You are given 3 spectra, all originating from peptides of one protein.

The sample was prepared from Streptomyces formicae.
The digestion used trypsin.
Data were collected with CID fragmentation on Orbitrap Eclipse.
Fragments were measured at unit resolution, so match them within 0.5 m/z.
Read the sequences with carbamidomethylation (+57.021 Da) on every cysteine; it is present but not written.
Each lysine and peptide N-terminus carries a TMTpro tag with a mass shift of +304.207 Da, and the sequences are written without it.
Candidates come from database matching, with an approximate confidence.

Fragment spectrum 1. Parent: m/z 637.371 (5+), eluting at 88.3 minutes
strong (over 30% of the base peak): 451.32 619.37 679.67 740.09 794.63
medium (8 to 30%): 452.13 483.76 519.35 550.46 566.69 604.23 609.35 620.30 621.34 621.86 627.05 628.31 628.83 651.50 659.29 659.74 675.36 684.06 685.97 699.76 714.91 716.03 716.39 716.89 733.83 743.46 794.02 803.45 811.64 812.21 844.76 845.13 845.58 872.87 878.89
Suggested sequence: LDAAQYADIKDELALHGVTVK [99%]
Fragment matches: 451.32 is y1, 550.46 is y2, 651.50 is y3, 685.97 is y10^2, 743.46 is y11^2, 740.09 is y15^3, 604.23 is b3, 675.36 is b4, 803.45 is b5, 452.13 is y1 isotope

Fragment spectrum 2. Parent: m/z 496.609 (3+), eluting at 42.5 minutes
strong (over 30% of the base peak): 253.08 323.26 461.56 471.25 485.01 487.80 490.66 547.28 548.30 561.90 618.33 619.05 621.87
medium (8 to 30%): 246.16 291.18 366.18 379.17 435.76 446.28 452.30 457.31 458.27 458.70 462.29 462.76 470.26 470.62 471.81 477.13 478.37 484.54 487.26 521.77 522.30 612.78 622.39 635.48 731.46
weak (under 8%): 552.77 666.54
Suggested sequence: DHISLATAEAR [99%]
Fragment matches: 246.16 is y2, 446.28 is y4, 547.28 is y5, 618.33 is y6, 731.46 is y7, 366.18 is y7^2, 379.17 is b4^2, 435.76 is b5^2, 471.25 is b6^2, 521.77 is b7^2, 621.87 is b9^2, 462.29 is b6-H2O^2, 490.66 is p-H2O^3

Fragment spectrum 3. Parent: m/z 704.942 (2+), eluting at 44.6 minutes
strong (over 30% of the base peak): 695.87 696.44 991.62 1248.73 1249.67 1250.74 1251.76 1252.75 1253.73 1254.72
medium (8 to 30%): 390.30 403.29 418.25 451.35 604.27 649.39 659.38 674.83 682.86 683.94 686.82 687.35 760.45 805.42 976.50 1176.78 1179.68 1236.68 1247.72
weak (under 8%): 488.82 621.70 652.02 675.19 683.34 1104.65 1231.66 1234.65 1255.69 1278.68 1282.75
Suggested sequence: IGERPTK [95%]
Fragment matches: 451.35 is y1, 649.39 is y3, 805.42 is y4, 403.29 is y4^2, 991.62 is y6, 418.25 is b1, 604.27 is b3, 760.45 is b4, 390.30 is a1, 695.87 is p-H2O^2

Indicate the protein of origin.
Putative carboxypeptidase (KY5_7109, A0A291QKS6).

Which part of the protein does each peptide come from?
IGERPTK (84-90), DHISLATAEAR (161-171), LDAAQYADIKDELALHGVTVK (367-387).

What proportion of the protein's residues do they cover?
Coverage 9% (39/426 residues).